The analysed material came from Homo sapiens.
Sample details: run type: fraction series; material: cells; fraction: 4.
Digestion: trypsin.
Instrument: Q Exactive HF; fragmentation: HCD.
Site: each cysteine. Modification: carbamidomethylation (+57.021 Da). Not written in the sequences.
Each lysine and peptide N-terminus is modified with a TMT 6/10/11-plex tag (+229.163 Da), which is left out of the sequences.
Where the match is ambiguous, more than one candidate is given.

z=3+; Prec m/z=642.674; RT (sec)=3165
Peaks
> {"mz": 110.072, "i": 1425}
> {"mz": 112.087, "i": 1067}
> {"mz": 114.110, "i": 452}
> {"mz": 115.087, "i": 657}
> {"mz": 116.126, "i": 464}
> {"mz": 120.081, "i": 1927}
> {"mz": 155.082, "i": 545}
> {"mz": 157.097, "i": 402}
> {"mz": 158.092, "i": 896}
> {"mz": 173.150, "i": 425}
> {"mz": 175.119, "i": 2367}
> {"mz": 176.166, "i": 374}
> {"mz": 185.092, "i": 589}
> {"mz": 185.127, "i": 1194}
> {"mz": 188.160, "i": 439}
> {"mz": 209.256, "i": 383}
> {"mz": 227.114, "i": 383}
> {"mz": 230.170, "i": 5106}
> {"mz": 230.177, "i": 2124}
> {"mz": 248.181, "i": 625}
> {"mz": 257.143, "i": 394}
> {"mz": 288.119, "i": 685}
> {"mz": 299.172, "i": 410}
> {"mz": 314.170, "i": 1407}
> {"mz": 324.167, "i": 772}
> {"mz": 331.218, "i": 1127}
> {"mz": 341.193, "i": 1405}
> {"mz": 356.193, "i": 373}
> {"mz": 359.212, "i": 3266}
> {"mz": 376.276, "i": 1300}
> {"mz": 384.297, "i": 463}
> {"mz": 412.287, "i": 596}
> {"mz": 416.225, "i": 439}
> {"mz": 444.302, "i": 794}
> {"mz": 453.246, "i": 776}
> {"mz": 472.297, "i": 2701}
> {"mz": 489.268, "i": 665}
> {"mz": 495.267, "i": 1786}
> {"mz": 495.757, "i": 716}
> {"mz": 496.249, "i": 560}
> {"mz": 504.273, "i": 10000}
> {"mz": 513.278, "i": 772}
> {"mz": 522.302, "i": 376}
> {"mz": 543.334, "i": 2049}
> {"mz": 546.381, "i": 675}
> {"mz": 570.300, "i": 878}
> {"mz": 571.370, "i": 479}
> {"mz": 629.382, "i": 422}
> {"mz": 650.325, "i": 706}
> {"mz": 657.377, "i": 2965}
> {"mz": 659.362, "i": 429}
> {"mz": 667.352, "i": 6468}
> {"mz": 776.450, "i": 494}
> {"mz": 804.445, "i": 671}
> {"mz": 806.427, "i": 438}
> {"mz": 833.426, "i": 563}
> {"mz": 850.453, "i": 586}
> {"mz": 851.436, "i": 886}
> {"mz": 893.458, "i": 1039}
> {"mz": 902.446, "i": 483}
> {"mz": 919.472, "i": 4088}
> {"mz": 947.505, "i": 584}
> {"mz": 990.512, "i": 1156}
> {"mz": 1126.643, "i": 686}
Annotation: y1+ +R 175.119 | y4+ +PSG 416.225 | y5+ +P 513.278 | y5++ 257.143 | y6+ +G 570.300 | y7+ +P 667.352 | y10++ +PSR 504.273 | b1+ +E 359.212 | b2+ +L 472.297 | b3+ +A 543.334 | b4+ +N 657.377 | b5+ +F 804.445 | b6+ +D 919.472 | y1-NH3+ 158.092 | y5-H2O+ 495.267 | y5-NH3+ 496.249 | y7-NH3+ 650.325 | y8-NH3+ 806.427 | y9-NH3+ 893.458 | y10-NH3+ 990.512 | y10-NH3++ 495.757 | b6-NH3+ 902.446 | a1+ 331.218 | a2+ 444.302 | a4+ 629.382 | a5+ 776.450 | int(PG) 155.082 | int(PS-CO) 157.097 | int(PS) 185.092 | int(LA) 185.127 | int(LAN) 299.172 | int(PSR) 341.193 | imm. R-NH3 112.087 | imm. F 120.081 | cleaved tag 230.170
Hits:
1. ELANFDPSRPGPPSGR (0.99)
Modifications: only the fixed ones
Chemical formula: C81[13C]4H133N24[15N]O26
Calculated mass: 1924.9958 Da
Protein: Lipolysis-stimulated lipoprotein receptor (LSR, Q86X29)
Organism: Homo sapiens
Precursor neutral mass: 1925.000 Da